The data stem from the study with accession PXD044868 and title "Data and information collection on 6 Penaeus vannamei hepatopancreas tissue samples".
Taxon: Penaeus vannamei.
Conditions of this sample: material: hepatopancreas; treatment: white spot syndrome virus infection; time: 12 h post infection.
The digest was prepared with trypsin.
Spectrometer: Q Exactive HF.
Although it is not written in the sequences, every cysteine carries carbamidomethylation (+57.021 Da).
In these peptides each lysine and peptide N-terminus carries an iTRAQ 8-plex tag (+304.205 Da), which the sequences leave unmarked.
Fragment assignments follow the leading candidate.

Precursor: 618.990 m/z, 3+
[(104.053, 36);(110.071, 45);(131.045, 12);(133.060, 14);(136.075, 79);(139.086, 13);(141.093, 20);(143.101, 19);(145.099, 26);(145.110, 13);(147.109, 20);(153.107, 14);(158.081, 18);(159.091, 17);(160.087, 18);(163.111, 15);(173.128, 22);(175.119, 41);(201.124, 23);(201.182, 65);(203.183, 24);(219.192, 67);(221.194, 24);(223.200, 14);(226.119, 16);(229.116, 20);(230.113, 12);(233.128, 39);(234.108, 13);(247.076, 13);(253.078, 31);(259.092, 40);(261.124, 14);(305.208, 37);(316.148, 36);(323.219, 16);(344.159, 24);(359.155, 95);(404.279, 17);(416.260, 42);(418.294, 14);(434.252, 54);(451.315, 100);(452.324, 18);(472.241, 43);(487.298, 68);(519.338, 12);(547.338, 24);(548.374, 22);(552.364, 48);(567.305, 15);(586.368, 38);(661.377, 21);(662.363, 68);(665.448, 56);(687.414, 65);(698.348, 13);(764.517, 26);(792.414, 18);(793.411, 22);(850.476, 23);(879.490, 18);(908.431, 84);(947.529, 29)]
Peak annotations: 175.119 = y1; 416.260 = y4; 487.298 = y5; 586.368 = y6; 687.414 = y7; 850.476 = y8; 947.529 = y9; 434.252 = b1; 547.338 = b2; 662.363 = b3; 793.411 = b4; 908.431 = b5; 519.338 = a2; 104.053 = imm(M); 136.075 = imm(Y)
Peptide: ELDMDPYTVAGLAR (prob. 0.99)
Formula: C74[13C]7H131N20[15N]O26S
Cleavages seen: 11 of 13
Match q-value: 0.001
From protein: ubiquitinyl hydrolase 1 (C7M84_018396, A0A423SHS6)
Order not fixed by the main ion series: G11-A13